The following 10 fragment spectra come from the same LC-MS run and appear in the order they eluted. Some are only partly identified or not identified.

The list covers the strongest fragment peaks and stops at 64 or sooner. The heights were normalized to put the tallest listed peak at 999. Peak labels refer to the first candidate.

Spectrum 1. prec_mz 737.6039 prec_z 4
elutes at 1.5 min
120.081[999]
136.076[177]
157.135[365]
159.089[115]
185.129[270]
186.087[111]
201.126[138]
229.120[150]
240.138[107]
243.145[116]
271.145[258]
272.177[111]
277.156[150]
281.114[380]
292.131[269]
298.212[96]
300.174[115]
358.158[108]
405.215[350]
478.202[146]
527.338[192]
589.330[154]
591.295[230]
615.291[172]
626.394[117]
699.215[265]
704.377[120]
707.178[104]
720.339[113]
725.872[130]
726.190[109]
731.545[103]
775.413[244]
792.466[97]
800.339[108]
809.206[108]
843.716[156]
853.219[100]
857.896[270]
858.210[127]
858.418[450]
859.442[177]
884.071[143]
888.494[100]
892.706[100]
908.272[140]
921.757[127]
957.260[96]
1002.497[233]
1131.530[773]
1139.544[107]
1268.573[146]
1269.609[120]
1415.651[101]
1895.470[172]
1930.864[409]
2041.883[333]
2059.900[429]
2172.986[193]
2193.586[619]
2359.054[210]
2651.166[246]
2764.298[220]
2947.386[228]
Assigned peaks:
mz,ion
120.081,imm F
136.076,imm Y
157.135,a2
159.089,imm W
185.129,b2
186.087,int. GQ
277.156,int. IY
292.131,int. YQ
298.212,b3
405.215,int. IYQ
527.338,y5
589.330,b5
591.295,int. IYQW
615.291,y14 3+
626.394,y6
775.413,b6
857.896,y13 2+
884.071,y20 3+
888.494,b7
921.757,y21 3+
1131.530,y8
1268.573,y9
1415.651,y10
1930.864,y15
2041.883,y16-H2O
2059.900,y16
2172.986,y17
2359.054,y18
2947.386,precursor
Top candidate: AIIYQWIESEGQNFHPC[Glutathione]VGPVVR (probable, 90%)

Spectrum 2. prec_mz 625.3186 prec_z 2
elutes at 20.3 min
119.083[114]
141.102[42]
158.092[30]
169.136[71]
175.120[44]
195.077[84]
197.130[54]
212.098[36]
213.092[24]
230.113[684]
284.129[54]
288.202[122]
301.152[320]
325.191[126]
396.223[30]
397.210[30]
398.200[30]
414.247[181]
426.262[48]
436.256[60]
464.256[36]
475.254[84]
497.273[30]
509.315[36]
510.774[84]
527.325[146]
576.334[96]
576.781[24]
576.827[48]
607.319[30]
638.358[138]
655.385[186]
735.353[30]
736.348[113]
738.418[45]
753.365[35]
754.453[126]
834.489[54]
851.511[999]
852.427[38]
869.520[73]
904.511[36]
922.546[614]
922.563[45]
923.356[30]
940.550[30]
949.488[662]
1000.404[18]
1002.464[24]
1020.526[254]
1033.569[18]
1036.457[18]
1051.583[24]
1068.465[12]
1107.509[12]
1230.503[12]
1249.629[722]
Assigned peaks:
mz,ion
158.092,y1-NH3
169.136,int. PV-CO
175.120,y1
197.130,int. PV
230.113,b2
284.129,b3-NH3
288.202,y2
301.152,b3
396.223,int. QAPV
398.200,b4
414.247,y4-H3PO4
426.262,y8-H3PO4 2+
475.254,y8 2+
497.273,b5
510.774,y9 2+
527.325,y5-H3PO4
576.334,precursor-H3PO4 2+
607.319,b6-H2O
655.385,y6-H3PO4
735.353,y6-H2O
736.348,y6-NH3
738.418,b7
753.365,y6
754.453,y7-H3PO4
851.511,y8-H3PO4
852.427,y7
922.546,y9-H3PO4
949.488,y8
1020.526,y9
1249.629,precursor
Top candidate: TQAPVQLGS[Phospho]LR (secure, 99%)

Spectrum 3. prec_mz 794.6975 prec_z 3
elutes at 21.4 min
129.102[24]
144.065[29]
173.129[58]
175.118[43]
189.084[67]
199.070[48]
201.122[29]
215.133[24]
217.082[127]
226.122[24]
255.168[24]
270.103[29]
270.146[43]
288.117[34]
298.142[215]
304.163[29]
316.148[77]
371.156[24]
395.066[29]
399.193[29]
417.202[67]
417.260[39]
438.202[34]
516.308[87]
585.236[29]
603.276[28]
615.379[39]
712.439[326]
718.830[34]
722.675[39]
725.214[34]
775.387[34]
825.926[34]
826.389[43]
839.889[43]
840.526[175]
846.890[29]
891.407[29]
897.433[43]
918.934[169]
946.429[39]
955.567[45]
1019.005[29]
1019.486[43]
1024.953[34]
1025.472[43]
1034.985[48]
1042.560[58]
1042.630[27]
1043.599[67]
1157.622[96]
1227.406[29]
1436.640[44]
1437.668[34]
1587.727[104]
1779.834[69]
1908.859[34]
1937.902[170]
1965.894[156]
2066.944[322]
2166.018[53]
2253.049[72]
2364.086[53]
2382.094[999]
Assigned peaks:
mz,ion
175.118,y1
189.084,a2
199.070,b2-H2O
217.082,b2
288.117,int. TGE
298.142,b3-H2O
304.163,y2
316.148,b3
399.193,b4-H2O
417.202,b4
516.308,y4
615.379,y5
712.439,y6
722.675,y17 3+
839.889,y12 2+
840.526,y7
946.429,y14-NH3 2+
955.567,y8
1024.953,y16-H2O 2+
1025.472,y16-NH3 2+
1157.622,y10
1779.834,y13
1908.859,y14
1965.894,y15
2066.944,y16
2166.018,y17
2382.094,precursor
Top candidate: DTVTGETLC[Glutathione]DSDKPVVLER (probable, 90%)

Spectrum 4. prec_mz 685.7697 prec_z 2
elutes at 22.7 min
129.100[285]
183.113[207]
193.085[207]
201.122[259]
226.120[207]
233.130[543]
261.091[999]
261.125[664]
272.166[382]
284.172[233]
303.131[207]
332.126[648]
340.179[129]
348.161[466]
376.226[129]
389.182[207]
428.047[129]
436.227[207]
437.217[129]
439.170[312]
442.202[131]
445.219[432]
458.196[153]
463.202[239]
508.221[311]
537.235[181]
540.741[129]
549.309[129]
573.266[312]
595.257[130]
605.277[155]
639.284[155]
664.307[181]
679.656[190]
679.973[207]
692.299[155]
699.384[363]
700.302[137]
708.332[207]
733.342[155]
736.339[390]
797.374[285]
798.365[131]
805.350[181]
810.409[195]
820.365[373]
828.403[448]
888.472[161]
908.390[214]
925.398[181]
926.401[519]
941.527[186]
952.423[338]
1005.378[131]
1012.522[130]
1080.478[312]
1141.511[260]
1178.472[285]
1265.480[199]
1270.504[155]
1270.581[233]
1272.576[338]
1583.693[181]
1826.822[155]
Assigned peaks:
mz,ion
193.085,y2
233.130,a2
261.125,b2
303.131,y3-H2O
348.161,b3
389.182,int. PQY
445.219,b4
537.235,y5-H3PO4
573.266,b5
700.302,y6-H3PO4
736.339,b6
805.350,b7-H3PO4
925.398,y8-H3PO4
952.423,b8-H3PO4
1005.378,y8-H2O
1080.478,b9-H3PO4
1178.472,b9
1265.480,b10
Top candidate: M[Oxidation]LSPQYS[Phospho]FQSS (probable, 95%)

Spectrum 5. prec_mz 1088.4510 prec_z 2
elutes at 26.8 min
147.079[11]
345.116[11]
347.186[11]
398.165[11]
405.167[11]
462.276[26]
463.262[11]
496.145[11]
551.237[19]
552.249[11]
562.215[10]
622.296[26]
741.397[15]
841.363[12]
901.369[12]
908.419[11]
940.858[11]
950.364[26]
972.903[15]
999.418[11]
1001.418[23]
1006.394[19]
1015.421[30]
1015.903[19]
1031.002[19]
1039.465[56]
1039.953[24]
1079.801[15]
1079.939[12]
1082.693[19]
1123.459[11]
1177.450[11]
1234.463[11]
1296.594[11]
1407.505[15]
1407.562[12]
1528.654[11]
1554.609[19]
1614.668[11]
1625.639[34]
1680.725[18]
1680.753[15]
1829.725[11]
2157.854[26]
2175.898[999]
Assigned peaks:
mz,ion
147.079,y1
347.186,y3
398.165,b5-H3PO4
496.145,b5
622.296,y6
950.364,b18-NH3 2+
972.903,y17 2+
1001.418,y18 2+
1006.394,b19-H2O 2+
1015.421,b19 2+
1039.465,precursor-H3PO4 2+
1079.939,precursor-NH3 2+
1177.450,b11
1407.562,b13
1554.609,b14
1625.639,b15
1680.753,y15
1829.725,b17
2175.898,precursor
Top candidate: SSGPS[Phospho]PPRSEDTEFAGM[Oxidation]SLQ (favoured, 65%); something else (outside chance, 35%)

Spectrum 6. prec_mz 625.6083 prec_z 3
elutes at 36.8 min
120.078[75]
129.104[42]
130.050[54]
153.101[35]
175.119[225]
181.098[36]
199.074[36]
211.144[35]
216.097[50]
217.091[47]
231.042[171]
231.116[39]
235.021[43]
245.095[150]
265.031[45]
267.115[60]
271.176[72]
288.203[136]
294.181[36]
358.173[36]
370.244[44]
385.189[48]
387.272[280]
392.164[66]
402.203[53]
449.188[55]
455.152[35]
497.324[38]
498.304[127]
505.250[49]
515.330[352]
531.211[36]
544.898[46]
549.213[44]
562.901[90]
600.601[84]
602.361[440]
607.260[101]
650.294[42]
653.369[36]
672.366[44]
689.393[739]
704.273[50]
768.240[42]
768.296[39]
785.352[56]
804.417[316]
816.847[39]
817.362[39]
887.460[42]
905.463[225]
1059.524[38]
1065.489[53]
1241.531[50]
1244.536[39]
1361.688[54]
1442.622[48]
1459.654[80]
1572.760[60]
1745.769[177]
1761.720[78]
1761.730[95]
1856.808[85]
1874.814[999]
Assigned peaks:
mz,ion
120.078,imm F
175.119,y1
211.144,b2
216.097,int. SQ
245.095,int. PM[Oxidation]
271.176,y2-NH3
288.203,y2
294.181,b3-CH4SO
358.173,b3
370.244,y3-NH3
387.272,y3
392.164,int. PM[Oxidation]F
498.304,y4-NH3
505.250,b4
515.330,y4
602.361,y5
672.366,y6-NH3
689.393,y6
804.417,y7
887.460,y8-H2O
905.463,y8
1761.720,y13
1874.814,precursor
Top candidate: LPM[Oxidation]FGC[Glutathione]TDSSQVLR (probable, 85%); something else (outside chance, 15%)

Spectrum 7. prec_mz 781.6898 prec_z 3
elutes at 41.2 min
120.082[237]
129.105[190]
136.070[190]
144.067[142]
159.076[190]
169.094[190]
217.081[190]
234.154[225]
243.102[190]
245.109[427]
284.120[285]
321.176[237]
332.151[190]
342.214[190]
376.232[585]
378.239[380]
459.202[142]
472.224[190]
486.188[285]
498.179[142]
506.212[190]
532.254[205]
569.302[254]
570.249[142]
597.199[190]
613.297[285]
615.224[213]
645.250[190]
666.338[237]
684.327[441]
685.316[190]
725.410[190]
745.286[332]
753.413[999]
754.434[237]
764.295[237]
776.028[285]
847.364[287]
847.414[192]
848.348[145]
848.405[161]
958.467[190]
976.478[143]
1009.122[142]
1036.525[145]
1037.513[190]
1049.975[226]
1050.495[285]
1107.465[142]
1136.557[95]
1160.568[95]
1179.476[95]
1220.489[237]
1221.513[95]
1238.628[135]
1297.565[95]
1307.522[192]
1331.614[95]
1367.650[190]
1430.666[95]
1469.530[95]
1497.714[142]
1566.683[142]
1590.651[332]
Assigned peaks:
mz,ion
169.094,b2
321.176,y3
615.224,int. PGESDE
645.250,y11-H2O 2+
684.327,y6
753.413,b7
1036.525,b10
1220.489,y10
1307.522,y11
1367.650,b13
1590.651,y14
Top candidate: APITQ[Deamidated]QLPGESDEEYAEYSSK (outside chance, 30%); APITQQ[Deamidated]LPGESDEEYAEYSSK (outside chance, 25%); something else (uncertain, 45%)
The peaks do not settle the modification site.

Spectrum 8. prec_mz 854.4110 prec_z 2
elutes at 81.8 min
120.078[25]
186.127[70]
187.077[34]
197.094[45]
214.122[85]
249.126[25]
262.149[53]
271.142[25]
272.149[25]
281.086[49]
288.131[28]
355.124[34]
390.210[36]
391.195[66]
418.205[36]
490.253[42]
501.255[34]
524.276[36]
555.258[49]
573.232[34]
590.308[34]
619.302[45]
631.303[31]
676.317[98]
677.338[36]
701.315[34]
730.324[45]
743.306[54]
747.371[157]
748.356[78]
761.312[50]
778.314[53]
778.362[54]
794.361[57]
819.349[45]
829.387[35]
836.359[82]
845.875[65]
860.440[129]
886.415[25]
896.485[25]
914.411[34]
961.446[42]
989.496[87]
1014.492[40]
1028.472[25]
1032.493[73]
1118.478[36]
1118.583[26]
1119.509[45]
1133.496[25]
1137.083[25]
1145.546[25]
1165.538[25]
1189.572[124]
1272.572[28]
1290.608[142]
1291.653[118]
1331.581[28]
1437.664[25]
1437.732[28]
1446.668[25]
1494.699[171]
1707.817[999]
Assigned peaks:
mz,ion
120.078,imm F
186.127,a2
197.094,b2-NH3
214.122,b2
262.149,y2
271.142,b3
390.210,a4
391.195,y3
418.205,b4
490.253,y4
501.255,b5-H2O
619.302,y5
676.317,y6
701.315,b7-H2O
730.324,y7-NH3
747.371,y7
860.440,y8
961.446,b9
989.496,y9
1014.492,b10-H2O
1032.493,b10
1189.572,y11
1290.608,y12
1437.664,y13
1446.668,b14
1494.699,y14
1707.817,precursor
Top candidate: NVGFTAEQ[Deamidated]LAGEVESR (secure, 99%)

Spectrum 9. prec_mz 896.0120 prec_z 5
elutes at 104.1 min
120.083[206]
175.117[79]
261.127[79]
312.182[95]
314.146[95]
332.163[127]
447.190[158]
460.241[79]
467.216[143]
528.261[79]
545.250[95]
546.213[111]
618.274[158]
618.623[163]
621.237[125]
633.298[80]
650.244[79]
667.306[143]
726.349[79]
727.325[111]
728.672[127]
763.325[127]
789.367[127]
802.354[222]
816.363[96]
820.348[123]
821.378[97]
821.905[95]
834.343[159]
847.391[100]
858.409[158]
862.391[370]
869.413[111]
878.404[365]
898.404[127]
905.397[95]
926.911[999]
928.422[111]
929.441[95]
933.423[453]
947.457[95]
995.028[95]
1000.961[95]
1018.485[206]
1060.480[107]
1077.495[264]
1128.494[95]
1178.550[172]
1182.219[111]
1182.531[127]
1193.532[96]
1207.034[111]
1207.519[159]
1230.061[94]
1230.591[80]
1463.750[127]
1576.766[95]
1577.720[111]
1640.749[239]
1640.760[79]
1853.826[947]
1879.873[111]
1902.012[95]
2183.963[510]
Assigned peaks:
mz,ion
120.083,imm F
175.117,y1
261.127,int. PY
312.182,y2
332.163,int. APY
447.190,int. PYAD
618.274,y15 3+
621.237,b3
667.306,y16 3+
728.672,y18 3+
862.391,b5
878.404,y14 2+
926.911,y15 2+
933.423,b6
1060.480,y8-NH3
1077.495,y8
1178.550,y9
1193.532,b8
1207.034,y20 2+
1640.749,y13
1879.873,b15
2183.963,y18
Top candidate: IC[Glutathione]VLQAPYADSTQALAINDPSFPDPAM[Oxidation]FTSQHEFHHR (uncertain, 40%); something else (uncertain, 60%)

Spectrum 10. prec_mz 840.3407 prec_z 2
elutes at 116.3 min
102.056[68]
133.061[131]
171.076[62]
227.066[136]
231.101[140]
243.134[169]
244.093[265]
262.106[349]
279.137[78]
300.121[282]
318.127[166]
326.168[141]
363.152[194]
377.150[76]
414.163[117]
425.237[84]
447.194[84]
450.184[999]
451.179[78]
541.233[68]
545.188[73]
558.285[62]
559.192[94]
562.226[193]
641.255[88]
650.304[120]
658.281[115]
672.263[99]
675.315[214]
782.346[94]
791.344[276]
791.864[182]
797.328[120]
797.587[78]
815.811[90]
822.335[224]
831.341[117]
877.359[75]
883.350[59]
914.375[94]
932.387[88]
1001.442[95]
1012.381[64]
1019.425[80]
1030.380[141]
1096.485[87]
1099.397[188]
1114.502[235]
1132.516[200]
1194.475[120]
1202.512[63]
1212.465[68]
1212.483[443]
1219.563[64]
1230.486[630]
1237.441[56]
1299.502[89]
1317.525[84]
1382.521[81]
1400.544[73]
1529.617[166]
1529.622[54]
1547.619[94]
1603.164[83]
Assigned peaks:
mz,ion
102.056,imm E
133.061,y1
243.134,b2
244.093,y2-H2O
262.106,y2
300.121,int. STE-H2O
318.127,int. STE
326.168,b3-H2O
363.152,y3
425.237,b4-H2O
450.184,y4
558.285,b5
650.304,y6
791.344,precursor-H3PO4 2+
797.328,y7
831.341,precursor-H2O 2+
883.350,b8
932.387,b9-H3PO4
1012.381,b9-H2O
1019.425,b10-H3PO4
1030.380,b9
1099.397,b10-H2O
1132.516,b11-H3PO4
1212.483,b11-H2O
1219.563,b12-H3PO4
1230.486,b11
1237.441,y11
1299.502,b12-H2O
1317.525,b12
1400.544,b13-H2O
1529.617,b14-H2O
1547.619,b14
Top candidate: LETVDS[Phospho]GTM[Oxidation]SISTEN (favoured, 80%); LET[Phospho]VDSGTM[Oxidation]SISTEN (outside chance, 15%); LETVDSGT[Phospho]M[Oxidation]SISTEN (outside chance, 5%)
The peaks do not settle the modification site.

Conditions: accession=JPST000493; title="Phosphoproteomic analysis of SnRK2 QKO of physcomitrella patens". Sample conditions: organism: Physcomitrella patens. Proteins were cut into peptides with trypsin. Note that the instrument was TripleTOF 5600.